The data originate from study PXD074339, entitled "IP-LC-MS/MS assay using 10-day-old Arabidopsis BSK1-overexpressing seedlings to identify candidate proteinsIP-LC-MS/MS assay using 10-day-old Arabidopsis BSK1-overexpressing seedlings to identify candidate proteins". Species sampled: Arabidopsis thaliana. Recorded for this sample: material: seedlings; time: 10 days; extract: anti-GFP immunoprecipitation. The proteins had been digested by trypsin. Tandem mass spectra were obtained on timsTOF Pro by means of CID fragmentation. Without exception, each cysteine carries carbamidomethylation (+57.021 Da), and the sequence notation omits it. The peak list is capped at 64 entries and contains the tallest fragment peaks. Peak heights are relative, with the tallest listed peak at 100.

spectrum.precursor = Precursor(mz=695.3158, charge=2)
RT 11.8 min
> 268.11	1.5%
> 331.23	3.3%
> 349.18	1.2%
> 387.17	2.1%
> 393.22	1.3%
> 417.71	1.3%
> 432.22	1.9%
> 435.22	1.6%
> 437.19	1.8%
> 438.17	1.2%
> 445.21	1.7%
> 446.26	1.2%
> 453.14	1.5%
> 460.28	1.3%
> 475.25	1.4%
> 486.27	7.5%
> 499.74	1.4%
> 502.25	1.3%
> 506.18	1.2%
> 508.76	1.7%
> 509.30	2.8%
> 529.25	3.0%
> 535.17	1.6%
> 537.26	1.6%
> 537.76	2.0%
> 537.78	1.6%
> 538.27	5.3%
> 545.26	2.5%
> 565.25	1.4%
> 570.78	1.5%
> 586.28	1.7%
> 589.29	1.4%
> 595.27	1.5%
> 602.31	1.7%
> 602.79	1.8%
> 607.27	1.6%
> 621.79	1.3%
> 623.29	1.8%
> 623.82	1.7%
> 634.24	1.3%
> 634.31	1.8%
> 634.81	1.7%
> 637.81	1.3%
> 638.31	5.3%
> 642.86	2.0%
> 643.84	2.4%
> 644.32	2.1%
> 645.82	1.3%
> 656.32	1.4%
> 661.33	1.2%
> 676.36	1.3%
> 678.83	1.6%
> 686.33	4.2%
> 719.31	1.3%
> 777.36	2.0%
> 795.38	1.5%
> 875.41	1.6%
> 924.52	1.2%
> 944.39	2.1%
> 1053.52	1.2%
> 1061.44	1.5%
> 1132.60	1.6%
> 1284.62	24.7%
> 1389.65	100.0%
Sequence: DAEPISSEN(+0.98)DRR
Assignment confidence: 0.45
Runners-up: something else (confidence 0.55)
Neutral mass: 1388.617 Da
Peak assignments:
> 268.11	1.5% n/a
> 331.23	3.3% y2
> 349.18	1.2% n/a
> 387.17	2.1% n/a
> 393.22	1.3% n/a
> 417.71	1.3% n/a
> 432.22	1.9% n/a
> 435.22	1.6% n/a
> 437.19	1.8% n/a
> 438.17	1.2% n/a
> 445.21	1.7% n/a
> 446.26	1.2% n/a
> 453.14	1.5% n/a
> 460.28	1.3% n/a
> 475.25	1.4% n/a
> 486.27	7.5% n/a
> 499.74	1.4% n/a
> 502.25	1.3% n/a
> 506.18	1.2% n/a
> 508.76	1.7% n/a
> 509.30	2.8% n/a
> 529.25	3.0% y9-NH3++
> 535.17	1.6% n/a
> 537.26	1.6% n/a
> 537.76	2.0% y9++
> 537.78	1.6% n/a
> 538.27	5.3% n/a
> 545.26	2.5% n/a
> 565.25	1.4% n/a
> 570.78	1.5% n/a
> 586.28	1.7% n/a
> 589.29	1.4% n/a
> 595.27	1.5% b6-H2O
> 602.31	1.7% n/a
> 602.79	1.8% n/a
> 607.27	1.6% n/a
> 621.79	1.3% n/a
> 623.29	1.8% n/a
> 623.82	1.7% n/a
> 634.24	1.3% n/a
> 634.31	1.8% n/a
> 634.81	1.7% n/a
> 637.81	1.3% y11++
> 638.31	5.3% n/a
> 642.86	2.0% n/a
> 643.84	2.4% n/a
> 644.32	2.1% n/a
> 645.82	1.3% n/a
> 656.32	1.4% n/a
> 661.33	1.2% n/a
> 676.36	1.3% n/a
> 678.83	1.6% n/a
> 686.33	4.2% p-H2O++
> 719.31	1.3% n/a
> 777.36	2.0% y6
> 795.38	1.5% n/a
> 875.41	1.6% n/a
> 924.52	1.2% n/a
> 944.39	2.1% b9
> 1053.52	1.2% n/a
> 1061.44	1.5% n/a
> 1132.60	1.6% n/a
> 1284.62	24.7% n/a
> 1389.65	100.0% p